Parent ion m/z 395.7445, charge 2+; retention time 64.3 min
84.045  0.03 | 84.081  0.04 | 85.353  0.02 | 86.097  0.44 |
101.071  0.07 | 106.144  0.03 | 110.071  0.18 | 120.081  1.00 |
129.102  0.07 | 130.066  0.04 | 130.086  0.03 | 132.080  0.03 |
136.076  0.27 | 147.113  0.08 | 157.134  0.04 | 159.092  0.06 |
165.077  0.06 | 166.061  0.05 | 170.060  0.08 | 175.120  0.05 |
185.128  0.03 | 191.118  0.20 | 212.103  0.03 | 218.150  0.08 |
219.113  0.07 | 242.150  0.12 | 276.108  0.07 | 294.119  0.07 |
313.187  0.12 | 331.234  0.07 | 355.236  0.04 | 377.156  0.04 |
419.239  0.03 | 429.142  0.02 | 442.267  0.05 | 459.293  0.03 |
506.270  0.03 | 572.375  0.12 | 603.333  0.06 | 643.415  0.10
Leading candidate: FALQIAK
Probability: 99%
Close rivals: none
Modifications: none; Elemental formula: C38H63N9O9; Theoretical neutral mass: 789.4749 Da; Precursor error: -0.5 ppm; Matched intensity: 70%; Bonds covered: 6 of 6
Peak identities:
y1 147.113
y2 218.150
y3 331.234
y4 459.293
y5 572.375
y6 643.415
b2 219.113
y1-H2O 129.102
y1-NH3 130.086
y4-NH3 442.267
a2 191.118
int(AL-CO) 157.134
int(AL) 185.128
int(LQ) 242.150
int(ALQ) 313.187
int(LQI) 355.236
imm Q-NH3 84.045
imm K-NH3 84.081
imm L/I 86.097
imm Q 101.071
imm F 120.081

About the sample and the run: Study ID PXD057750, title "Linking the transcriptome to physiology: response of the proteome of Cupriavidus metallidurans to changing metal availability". Sample organism: Cupriavidus metallidurans CH34. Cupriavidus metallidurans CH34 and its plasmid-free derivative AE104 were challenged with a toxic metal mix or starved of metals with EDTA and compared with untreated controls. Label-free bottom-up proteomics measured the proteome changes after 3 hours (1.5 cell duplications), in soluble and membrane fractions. Experimental condition: medium: Tris-buffered mineral salt medium with sodium gluconate. Protein digestion was performed with trypsin. Instrument: Orbitrap Exploris 480, HCD.